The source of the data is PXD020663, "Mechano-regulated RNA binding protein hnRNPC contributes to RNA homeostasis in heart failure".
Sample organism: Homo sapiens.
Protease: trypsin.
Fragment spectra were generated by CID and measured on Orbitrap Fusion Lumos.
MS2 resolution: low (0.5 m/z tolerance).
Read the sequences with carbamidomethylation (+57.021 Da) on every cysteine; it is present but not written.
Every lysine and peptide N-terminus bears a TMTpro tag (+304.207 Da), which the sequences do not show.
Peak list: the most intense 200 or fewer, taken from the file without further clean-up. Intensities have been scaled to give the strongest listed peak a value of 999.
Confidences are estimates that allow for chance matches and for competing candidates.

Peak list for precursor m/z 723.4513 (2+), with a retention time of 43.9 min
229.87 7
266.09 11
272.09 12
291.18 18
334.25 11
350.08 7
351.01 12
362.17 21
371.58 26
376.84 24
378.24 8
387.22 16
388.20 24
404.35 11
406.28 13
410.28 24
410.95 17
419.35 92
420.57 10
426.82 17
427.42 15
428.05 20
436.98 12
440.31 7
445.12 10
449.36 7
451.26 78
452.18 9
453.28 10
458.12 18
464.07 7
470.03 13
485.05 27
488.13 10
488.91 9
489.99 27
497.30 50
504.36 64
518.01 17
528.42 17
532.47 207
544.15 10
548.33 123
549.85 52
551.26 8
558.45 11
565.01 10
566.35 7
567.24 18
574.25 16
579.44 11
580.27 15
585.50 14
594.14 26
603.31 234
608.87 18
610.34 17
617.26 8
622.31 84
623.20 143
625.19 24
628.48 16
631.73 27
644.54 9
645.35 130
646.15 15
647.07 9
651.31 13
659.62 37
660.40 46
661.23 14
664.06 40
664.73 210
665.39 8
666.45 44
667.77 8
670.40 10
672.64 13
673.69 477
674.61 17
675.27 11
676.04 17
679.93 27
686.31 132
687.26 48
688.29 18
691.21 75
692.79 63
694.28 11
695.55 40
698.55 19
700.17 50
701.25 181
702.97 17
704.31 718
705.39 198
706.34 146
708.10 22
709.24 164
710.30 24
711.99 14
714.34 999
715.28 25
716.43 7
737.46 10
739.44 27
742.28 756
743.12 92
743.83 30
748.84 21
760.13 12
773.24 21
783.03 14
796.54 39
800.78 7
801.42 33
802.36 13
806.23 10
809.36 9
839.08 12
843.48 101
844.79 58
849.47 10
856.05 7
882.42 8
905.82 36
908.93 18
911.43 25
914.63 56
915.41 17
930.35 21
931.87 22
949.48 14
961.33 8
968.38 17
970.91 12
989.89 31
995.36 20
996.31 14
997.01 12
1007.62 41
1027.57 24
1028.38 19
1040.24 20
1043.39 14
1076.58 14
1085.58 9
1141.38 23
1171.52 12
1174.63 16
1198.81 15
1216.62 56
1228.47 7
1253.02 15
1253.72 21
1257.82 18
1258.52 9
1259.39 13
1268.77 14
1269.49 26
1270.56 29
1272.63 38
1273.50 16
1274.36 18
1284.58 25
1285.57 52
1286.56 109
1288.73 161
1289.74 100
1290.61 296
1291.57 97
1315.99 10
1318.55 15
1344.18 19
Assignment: GGLATPPPK (99%)
PTMs: only the fixed ones; Intensity explained: 46%; Bond coverage: 8 of 8; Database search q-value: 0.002
Fragment assignments: 451.26 (y_1), 548.33 (y_2), 645.35 (y_3), 742.28 (y_4), 843.48 (y_5), 914.63 (y_6), 1027.57 (y_7), 362.17 (b_1), 419.35 (b_2), 532.47 (b_3), 603.31 (b_4), 704.31 (b_5), 801.42 (b_6), 686.31 (b_5-H2O), 504.36 (a_3), 714.34 (prec-H2O++), 452.18 (y_1 isotope), 687.26 (b_5-H2O isotope), 705.39 (b_5 isotope), 743.12 (y_4 isotope), 802.36 (b_6 isotope), 1028.38 (y_7 isotope)